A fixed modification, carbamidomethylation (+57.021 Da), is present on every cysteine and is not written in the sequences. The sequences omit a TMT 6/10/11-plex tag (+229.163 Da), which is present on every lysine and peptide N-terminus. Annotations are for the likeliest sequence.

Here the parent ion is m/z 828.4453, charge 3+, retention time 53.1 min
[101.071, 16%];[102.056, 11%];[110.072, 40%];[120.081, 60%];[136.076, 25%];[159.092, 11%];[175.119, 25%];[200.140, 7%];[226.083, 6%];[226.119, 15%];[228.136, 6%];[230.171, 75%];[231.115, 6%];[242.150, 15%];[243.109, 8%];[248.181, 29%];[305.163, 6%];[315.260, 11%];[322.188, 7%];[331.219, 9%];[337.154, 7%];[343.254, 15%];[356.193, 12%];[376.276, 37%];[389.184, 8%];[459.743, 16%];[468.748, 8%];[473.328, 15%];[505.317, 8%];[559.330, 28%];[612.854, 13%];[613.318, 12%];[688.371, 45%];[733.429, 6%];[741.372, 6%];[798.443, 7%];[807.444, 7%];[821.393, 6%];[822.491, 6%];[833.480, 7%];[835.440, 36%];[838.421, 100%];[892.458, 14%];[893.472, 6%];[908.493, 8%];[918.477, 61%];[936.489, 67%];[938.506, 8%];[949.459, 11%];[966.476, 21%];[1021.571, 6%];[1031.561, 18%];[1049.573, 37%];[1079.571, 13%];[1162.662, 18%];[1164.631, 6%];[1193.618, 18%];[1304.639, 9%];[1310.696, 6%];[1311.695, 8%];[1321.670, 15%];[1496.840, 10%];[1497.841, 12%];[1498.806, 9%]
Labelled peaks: 838.42 -> y6; 230.17 -> cleaved tag; 936.49 -> b6; 918.48 -> b6-H2O; 120.08 -> F immonium; 688.37 -> b4; 1049.57 -> b7; 835.44 -> b5; 559.33 -> b3; 136.08 -> Y immonium; 175.12 -> y1; 966.48 -> y7; 1193.62 -> y9; 1031.56 -> b7-H2O; 1162.66 -> b8; 101.07 -> Q immonium; 1321.67 -> y10; 226.12 -> internal-QP; 242.15 -> internal-IQ; 1079.57 -> y8; 356.19 -> internal-IQN; 613.32 -> y4; 949.46 -> y7-NH3; 102.06 -> E immonium; 331.22 -> b1; 1304.64 -> y10-NH3; 243.11 -> internal-QN; 908.49 -> a6; 389.18 -> internal-PQY; 200.14 -> internal-NL-CO; 807.44 -> a5; 322.19 -> y2; 305.16 -> y2-NH3; 821.39 -> y6-NH3; 741.37 -> y5; 228.14 -> internal-NL
Peptide candidates:
1) TLDEFTIIQNLQPQYQFR: 0.99
Modified residues: only the fixed ones
Molecular formula: C111[13C]4H176N27[15N]O33
Calculated mass: 2482.3059 Da
Matched intensity: 72%
Cleavages seen: 15 of 17
Protein: Complement C1r subcomponent (C1R, P00736)
Position in protein: 314-331
Observed mass: 2482.314 Da

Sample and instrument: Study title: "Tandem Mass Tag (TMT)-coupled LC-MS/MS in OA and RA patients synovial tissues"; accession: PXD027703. Material from Homo sapiens was analysed. Synovial tissue lysed in SDT buffer (SDS, Tris, DTT), trypsin digestion, TMT labelling, high pH reversed-phase fractionation into fractions, LC-MS/MS on Q Exactive. The sample: run type: fraction series; material: synovial tissue; mixed groups: rheumatoid arthritis pools and osteoarthritis pools; extract: high pH reversed-phase peptide fraction. For digestion, trypsin was used. The fragmentation method was HCD, and the measurements were made on Q Exactive.